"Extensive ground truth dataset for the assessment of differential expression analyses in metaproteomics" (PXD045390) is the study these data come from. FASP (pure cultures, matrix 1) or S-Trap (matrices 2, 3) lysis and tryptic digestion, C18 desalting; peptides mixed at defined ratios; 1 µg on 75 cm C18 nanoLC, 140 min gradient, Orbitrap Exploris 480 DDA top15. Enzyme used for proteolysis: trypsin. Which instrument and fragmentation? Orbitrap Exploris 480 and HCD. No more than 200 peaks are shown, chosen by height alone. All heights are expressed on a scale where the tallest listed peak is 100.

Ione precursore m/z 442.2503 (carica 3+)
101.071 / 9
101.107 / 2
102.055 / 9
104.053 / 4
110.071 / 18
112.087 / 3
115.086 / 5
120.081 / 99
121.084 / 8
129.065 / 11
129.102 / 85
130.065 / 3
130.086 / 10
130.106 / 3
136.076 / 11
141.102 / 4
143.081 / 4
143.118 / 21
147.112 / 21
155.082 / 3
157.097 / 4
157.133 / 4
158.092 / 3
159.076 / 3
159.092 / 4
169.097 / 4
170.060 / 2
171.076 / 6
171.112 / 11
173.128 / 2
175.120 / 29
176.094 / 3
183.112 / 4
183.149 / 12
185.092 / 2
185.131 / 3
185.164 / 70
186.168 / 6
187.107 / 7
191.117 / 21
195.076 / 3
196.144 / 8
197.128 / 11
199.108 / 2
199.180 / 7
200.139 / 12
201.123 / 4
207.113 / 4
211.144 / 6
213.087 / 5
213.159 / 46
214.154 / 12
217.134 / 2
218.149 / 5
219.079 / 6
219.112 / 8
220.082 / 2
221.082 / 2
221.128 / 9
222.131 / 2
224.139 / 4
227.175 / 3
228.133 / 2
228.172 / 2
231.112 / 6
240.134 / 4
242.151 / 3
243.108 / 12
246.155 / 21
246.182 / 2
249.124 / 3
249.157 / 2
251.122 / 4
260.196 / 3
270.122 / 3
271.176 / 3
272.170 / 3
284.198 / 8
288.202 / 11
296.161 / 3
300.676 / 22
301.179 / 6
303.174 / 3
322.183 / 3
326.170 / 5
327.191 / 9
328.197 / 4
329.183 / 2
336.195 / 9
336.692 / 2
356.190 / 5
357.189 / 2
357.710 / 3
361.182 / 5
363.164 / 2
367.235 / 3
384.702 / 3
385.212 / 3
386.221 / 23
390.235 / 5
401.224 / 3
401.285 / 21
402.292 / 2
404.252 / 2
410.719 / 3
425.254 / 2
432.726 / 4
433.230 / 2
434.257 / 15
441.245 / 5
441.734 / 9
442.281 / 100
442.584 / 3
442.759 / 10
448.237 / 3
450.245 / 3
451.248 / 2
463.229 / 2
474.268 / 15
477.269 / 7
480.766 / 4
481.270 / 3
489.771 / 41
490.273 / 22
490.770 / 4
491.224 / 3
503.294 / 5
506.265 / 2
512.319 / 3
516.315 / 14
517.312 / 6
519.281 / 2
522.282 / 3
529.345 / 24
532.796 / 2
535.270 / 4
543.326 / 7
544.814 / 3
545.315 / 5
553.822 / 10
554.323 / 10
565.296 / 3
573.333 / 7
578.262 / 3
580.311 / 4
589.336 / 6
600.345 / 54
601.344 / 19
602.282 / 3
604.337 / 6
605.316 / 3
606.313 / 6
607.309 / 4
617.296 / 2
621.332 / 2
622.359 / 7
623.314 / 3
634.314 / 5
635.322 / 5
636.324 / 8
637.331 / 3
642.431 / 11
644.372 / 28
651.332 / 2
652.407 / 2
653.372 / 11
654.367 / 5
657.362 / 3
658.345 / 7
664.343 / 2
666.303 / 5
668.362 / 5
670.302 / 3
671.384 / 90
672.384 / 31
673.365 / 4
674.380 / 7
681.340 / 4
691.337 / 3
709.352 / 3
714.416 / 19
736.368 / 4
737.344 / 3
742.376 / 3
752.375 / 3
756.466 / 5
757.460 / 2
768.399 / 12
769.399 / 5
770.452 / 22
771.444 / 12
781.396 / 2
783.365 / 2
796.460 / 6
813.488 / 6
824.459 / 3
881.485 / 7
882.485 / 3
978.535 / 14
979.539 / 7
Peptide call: FAKPLDHDLIR, almost certain, 99%
Intensity explained: 24%
Backbone bonds with an ion: 10 of 10
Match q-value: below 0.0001
Precursor neutral mass: 1323.729 Da
Order not fixed by the main ion series: none
Fragment matches: immonium K 101.11; immonium H 110.07; immonium R-NH3 112.09; immonium F 120.08; immonium F M+1 121.08; y1-NH3 158.09; y1 175.12; a2 191.12; b2 219.11; y2-NH3 271.18; y2 288.20; internal PLD 326.17; y5^2 327.19; b6^2 336.69; y6^2 384.70; y3 401.29; y3 M+1 402.29; y7-NH3^2 432.73; y7-NH3^2 M+1 433.23; internal PLDH 463.23; y8-H2O^2 480.77; y8-H2O^2 M+1 481.27; y8^2 489.77; y8^2 M+1 490.27; y8^2 M+2 490.77; y4 516.32; b9^2 519.28; y9-H2O^2 544.81; y9^2 553.82; y9^2 M+1 554.32; y10^2 589.34; y5 653.37; b6-H2O 654.37; internal PLDHDL 691.34; y6 768.40; y6 M+1 769.40; y7 881.49; y7 M+1 882.49; y8 978.54; y8 M+1 979.54